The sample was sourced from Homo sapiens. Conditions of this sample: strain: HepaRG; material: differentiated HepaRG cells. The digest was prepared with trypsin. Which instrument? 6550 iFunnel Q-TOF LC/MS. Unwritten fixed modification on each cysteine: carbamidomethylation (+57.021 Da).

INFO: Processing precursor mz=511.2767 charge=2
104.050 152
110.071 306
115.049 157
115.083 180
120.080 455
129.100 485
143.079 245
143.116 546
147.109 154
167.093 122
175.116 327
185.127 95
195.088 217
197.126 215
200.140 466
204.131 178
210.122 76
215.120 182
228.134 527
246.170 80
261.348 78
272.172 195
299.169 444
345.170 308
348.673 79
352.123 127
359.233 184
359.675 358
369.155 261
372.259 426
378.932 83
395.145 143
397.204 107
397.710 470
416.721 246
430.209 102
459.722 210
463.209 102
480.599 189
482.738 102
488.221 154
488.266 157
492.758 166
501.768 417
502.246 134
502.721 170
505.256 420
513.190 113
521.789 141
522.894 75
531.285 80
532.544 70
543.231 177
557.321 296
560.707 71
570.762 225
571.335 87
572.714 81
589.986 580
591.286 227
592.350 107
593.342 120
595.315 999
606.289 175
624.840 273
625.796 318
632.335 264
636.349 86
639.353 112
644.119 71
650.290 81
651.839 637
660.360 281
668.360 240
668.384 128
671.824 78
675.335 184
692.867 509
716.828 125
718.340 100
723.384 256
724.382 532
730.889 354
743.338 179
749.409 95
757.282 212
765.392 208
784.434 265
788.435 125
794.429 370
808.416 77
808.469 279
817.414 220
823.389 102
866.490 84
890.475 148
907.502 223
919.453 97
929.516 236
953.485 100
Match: (carb)-ALAMGYKPK
Assignment confidence: 75%
Not ruled out: anything else (25%)
Neutral mass: 1020.539 Da
What each peak is:
  147.109 y1
  372.259 y3
  592.350 y5
  723.384 y6
  794.429 y7
  397.710 y7++
  907.502 y8
  115.049 b1
  228.134 b2
  299.169 b3
  430.209 b4
  650.290 b6
  129.100 y1-H2O
  890.475 y8-NH3
  210.122 b2-H2O
  200.140 a2
  104.050 immonium M